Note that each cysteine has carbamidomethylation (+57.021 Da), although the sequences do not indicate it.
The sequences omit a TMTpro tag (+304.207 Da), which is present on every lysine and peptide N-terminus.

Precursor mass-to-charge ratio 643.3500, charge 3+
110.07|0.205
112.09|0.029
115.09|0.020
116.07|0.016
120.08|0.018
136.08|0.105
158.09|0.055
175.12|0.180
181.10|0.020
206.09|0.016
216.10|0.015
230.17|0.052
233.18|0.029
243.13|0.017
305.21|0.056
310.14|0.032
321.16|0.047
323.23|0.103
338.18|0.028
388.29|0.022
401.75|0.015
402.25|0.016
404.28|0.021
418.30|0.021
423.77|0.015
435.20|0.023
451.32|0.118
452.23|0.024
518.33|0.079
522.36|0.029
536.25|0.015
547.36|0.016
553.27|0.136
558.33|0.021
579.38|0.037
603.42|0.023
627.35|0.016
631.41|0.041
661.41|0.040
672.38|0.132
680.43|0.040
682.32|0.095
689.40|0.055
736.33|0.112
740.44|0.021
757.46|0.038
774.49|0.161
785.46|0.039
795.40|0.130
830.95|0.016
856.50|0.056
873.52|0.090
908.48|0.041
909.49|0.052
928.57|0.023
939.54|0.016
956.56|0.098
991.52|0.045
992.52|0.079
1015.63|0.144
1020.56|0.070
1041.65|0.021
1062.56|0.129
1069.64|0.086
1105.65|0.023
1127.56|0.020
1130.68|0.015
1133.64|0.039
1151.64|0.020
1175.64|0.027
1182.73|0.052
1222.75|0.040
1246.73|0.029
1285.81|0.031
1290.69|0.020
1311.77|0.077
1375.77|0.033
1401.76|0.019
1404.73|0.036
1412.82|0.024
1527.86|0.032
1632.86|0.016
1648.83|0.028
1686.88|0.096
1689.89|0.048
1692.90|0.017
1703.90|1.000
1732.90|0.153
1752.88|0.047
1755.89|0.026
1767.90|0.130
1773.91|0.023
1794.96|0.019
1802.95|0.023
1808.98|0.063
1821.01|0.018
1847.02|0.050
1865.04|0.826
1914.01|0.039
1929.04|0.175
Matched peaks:
ion	m/z
y1 +R	175.12
y2 +Y	338.18
y3 +N	452.23
y4 +T	553.27
y5 +E	682.32
y6 +L	795.40
y7 +I	908.48
b3 +RNN	689.40
b4 2+ +I	401.75
b5 +A	873.52
b6 +M(ox)	1020.56
b7 +I	1133.64
b8 +L	1246.73
b9 +E	1375.77
y1-NH3	158.09
y2-NH3	321.16
y3-NH3	435.20
y4-NH3	536.25
y8-CH4SO	991.52
y9-CH4SO	1062.56
y10-CH4SO	1175.64
b2-NH3	558.33
b3-NH3	672.38
b4-NH3	785.46
b5-NH3	856.50
b6-CH4SO	956.56
b7-CH4SO	1069.64
b8-CH4SO	1182.73
b9-CH4SO	1311.77
b10-CH4SO	1412.82
a2	547.36
a3	661.41
a7	1105.65
imm(R-NH3)	112.09
imm(Y)	136.08
intact tag	305.21
Peptide call: RNNIAM(ox)ILETNYR - 99%
Theoretical neutral mass: 1927.0270 Da
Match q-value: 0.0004
Observed mass: 1927.028 Da

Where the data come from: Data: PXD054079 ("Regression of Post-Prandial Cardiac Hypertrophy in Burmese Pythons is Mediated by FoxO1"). The sample was taken from Python bivittatus. Conditions of this sample: material: heart ventricle tissue; mixed: pooled feeding timepoints (TMT multiplex). Peptides were produced with trypsin as the protease. The data come from Q Exactive HF-X. Multiply charged fragments may be listed at their singly charged m/z, since the data were charge-deconvoluted.